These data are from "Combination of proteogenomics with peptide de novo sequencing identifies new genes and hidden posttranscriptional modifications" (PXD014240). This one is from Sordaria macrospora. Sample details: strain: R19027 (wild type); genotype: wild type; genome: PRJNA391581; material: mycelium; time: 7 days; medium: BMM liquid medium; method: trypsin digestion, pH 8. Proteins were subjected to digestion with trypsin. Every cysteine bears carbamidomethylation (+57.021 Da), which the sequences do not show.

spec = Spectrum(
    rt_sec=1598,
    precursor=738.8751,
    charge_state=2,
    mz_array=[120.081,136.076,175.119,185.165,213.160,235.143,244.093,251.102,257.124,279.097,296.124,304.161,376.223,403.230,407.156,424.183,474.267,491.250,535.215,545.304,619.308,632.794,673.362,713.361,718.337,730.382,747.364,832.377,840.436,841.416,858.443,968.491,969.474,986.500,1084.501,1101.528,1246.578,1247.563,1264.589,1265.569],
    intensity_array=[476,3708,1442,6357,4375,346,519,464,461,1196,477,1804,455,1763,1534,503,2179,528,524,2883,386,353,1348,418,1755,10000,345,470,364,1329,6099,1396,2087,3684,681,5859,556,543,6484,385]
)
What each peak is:
y1	175.12
y2	304.16
y3	403.23
y4	474.27
y5	545.30
y6	673.36
y7	730.38
y8	858.44
y9	986.50
y10	1101.53
y11	1264.59
y11++	632.79
b2	213.16
b3	376.22
b4	491.25
b5	619.31
b6	747.36
y7-NH3	713.36
y8-H2O	840.44
y8-NH3	841.42
y9-H2O	968.49
y9-NH3	969.47
y10-NH3	1084.50
y11-H2O	1246.58
y11-NH3	1247.56
a2	185.17
internal-DQ	244.09
internal-YD-CO	251.10
internal-QQ	257.12
internal-YD	279.10
internal-YDQ	407.16
internal-YDQQ	535.22
imm(Y)	136.08
Match: LVYDQQGQAAVER
Confidence: 0.99
Mods: none | Bonds covered: 11 of 12 | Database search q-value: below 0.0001 | Organism: Sordaria macrospora | Neutral mass: 1475.736 Da | Order taken from the database: L1-V2